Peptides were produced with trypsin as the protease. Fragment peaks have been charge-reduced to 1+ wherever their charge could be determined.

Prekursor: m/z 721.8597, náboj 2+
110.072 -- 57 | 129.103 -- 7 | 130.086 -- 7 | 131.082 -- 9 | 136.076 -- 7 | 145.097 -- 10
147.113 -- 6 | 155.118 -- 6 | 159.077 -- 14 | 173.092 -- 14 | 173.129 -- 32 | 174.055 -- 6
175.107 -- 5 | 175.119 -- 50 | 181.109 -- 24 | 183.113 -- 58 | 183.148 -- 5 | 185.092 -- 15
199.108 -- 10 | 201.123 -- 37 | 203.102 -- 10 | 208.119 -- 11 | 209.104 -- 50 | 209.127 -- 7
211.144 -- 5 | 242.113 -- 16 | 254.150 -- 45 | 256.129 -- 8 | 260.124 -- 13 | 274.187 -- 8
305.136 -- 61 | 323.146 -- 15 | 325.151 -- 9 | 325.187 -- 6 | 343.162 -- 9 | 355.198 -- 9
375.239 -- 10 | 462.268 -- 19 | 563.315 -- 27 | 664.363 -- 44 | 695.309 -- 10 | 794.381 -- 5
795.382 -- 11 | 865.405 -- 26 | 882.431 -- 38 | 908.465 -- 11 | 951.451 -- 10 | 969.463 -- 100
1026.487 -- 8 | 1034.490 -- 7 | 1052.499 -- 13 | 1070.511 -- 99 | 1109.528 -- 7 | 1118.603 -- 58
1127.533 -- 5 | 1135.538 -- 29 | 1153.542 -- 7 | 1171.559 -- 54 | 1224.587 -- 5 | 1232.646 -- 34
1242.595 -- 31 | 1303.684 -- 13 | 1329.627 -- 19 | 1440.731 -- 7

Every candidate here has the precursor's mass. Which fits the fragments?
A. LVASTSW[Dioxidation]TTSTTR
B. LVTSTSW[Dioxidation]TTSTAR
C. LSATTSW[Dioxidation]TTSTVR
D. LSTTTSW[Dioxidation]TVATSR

C, peptide LSATTSW[Dioxidation]TTSTVR. The b and y ion matches total 2 for A, 2 for B, 13 for C and 4 for D.

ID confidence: 0.90
Identified fragments: 131.082: int SA-CO | 145.097: int AT-CO | 159.077: int SA | 173.092: int AT | 173.129: a2 | 175.107: int TT-CO | 175.119: y1 | 183.113: b2-H2O | 185.092: int TT-H2O | 201.123: b2 | 203.102: int TT | 242.113: int SAT-H2O | 254.150: b3-H2O | 260.124: int SAT | 274.187: y2 | 355.198: b4-H2O | 375.239: y3 | 462.268: y4 | 563.315: y5 | 664.363: y6 | 865.405: y7-NH3 | 882.431: y7 | 951.451: y8-H2O | 969.463: y8 | 1052.499: y9-H2O | 1070.511: y9 | 1153.542: y10-H2O | 1171.559: y10 | 1224.587: y11-H2O | 1242.595: y11 | 1329.627: y12